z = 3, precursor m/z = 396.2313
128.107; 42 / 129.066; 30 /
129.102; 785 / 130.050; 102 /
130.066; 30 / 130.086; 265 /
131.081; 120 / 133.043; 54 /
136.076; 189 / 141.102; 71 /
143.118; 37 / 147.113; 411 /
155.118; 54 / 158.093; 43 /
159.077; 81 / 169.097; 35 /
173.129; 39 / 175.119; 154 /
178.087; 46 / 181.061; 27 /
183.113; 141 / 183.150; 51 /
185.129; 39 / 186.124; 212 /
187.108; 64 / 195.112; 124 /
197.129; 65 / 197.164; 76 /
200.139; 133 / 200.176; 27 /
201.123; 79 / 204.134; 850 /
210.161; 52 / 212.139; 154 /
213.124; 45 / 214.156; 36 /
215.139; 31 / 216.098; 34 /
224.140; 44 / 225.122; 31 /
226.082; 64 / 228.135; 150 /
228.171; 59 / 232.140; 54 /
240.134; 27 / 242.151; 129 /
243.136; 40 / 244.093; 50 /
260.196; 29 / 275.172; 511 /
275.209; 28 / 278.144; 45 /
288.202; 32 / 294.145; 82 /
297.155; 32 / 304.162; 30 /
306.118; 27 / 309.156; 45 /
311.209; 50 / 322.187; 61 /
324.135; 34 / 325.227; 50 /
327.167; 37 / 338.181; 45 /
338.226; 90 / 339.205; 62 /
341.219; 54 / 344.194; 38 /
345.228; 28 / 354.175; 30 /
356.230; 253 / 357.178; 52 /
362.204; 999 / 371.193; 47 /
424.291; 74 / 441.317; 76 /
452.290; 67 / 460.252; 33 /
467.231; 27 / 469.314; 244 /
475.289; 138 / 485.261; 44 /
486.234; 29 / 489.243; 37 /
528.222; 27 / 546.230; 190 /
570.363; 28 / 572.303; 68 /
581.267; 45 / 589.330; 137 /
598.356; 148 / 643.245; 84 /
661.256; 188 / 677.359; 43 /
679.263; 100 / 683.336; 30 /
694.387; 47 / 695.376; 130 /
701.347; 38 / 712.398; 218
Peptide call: KVQLENISAGK
Confidence in the match: near certain, 99%
Chemical formula: C51H91N15O17
Calculated mass: 1185.6717 Da
Bond coverage: 9 of 10
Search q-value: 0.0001
Protein: T-complex protein 1 subunit gamma (101744569, A0A8R1WM51)
Measured neutral mass: 1185.672 Da
Ion assignments: 129.066 [int(AG)], 129.102 [y1-H2O], 130.086 [y1-NH3], 131.081 [int(SA-CO)], 147.113 [y1], 159.077 [int(SA)], 173.129 [int(IS-CO)], 183.113 [int(IS-H2O)], 186.124 [y2-H2O], 187.108 [y2-NH3], 200.139 [int(VQ-CO)], 200.176 [a2], 201.123 [int(IS)], 204.134 [y2], 210.161 [b2-H2O], 214.156 [int(QL-CO)], 215.139 [int(LE-CO)], 216.098 [int(SAG)], 225.122 [int(LE-H2O)], 226.082 [int(EN-H2O)], 228.135 [int(VQ)], 228.171 [b2], 242.151 [int(QL)], 243.136 [int(LE)], 244.093 [int(EN)], 275.172 [y3], 339.205 [b3-NH3], 341.219 [int(VQL)], 344.194 [y4-H2O], 356.230 [b3], 357.178 [int(LEN)], 362.204 [y4], 371.193 [int(QLE)], 441.317 [a4], 452.290 [b4-NH3], 469.314 [b4], 475.289 [y5], 570.363 [a5], 572.303 [y6-NH3], 589.330 [y6], 598.356 [b5], 694.387 [b6-H2O], 695.376 [b6-NH3], 701.347 [y7-NH3], 712.398 [b6]

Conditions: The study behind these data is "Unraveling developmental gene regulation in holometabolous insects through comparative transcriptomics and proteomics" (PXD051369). Sample from Bombyx mori. The sample was digested using trypsin. The mass spectrometer used was Orbitrap Exploris 480, with HCD as the fragmentation method.